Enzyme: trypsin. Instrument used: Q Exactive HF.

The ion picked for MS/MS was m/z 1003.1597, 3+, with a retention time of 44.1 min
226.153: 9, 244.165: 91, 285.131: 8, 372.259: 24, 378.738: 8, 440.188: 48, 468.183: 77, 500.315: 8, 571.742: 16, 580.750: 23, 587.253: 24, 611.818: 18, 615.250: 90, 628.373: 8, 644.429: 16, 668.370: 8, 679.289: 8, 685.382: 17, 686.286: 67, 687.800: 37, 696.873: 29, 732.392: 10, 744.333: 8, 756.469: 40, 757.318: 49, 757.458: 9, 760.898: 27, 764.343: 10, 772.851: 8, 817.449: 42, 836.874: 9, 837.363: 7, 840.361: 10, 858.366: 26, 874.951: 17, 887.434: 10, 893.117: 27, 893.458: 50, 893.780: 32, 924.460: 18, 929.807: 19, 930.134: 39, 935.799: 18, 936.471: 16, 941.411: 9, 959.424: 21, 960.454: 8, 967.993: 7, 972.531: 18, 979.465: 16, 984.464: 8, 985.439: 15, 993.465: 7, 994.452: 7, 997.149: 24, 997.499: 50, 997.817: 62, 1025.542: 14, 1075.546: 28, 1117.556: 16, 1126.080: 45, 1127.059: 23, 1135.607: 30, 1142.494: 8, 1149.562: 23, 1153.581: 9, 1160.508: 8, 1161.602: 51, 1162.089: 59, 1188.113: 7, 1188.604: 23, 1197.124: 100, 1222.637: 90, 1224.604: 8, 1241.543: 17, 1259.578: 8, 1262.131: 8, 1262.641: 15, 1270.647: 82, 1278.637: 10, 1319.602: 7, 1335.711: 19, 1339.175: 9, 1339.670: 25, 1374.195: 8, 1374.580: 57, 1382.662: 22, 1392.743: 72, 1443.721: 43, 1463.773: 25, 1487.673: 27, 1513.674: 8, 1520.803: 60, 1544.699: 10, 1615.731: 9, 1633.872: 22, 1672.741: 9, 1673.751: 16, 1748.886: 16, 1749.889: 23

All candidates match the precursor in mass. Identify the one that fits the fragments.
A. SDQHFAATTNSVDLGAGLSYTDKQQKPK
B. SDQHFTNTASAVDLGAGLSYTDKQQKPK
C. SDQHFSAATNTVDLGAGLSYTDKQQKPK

Candidate A.

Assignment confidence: 99%
Assigned peaks: 244.165 -> y2, 372.259 -> y3, 500.315 -> y4, 628.373 -> y5, 756.469 -> y6, 378.738 -> y6++, 972.531 -> y8, 1135.607 -> y9, 1222.637 -> y10, 611.818 -> y10++, 1335.711 -> y11, 668.370 -> y11++, 1392.743 -> y12, 696.873 -> y12++, 1463.773 -> y13, 732.392 -> y13++, 1520.803 -> y14, 760.898 -> y14++, 1633.872 -> y15, 817.449 -> y15++, 1748.886 -> y16, 874.951 -> y16++, 1075.546 -> y20++, 1126.080 -> y21++, 1161.602 -> y22++, 1197.124 -> y23++, 1270.647 -> y24++, 1339.175 -> y25++, 893.117 -> y25+++, 468.183 -> b4, 615.250 -> b5, 686.286 -> b6, 757.318 -> b7, 858.366 -> b8, 959.424 -> b9, 1160.508 -> b11, 580.750 -> b11++, 1259.578 -> b12, 1374.580 -> b13, 687.800 -> b13++, 1487.673 -> b14, 744.333 -> b14++, 1544.699 -> b15, 772.851 -> b15++, 1615.731 -> b16, 1672.741 -> b17, 836.874 -> b17++, 1382.662 -> b26++, 226.153 -> y2-H2O, 1117.556 -> y21-NH3++, 1188.113 -> y23-H2O++, 1188.604 -> y23-NH3++, 1262.131 -> y24-NH3++, 840.361 -> b8-H2O, 941.411 -> b9-H2O, 1142.494 -> b11-H2O, 571.742 -> b11-H2O++, 1241.543 -> b12-H2O, 679.289 -> b13-NH3++, 764.343 -> b15-NH3++, 440.188 -> a4, 587.253 -> a5, 997.149 -> precursor-H2O+++, 997.499 -> precursor-NH3+++, 285.131 -> internal-HF, 893.458 -> y25+++ iso1, 1262.641 -> y24-NH3++ iso1, 1339.670 -> y25++ iso1, 1673.751 -> b17 iso1, 1749.889 -> y16 iso1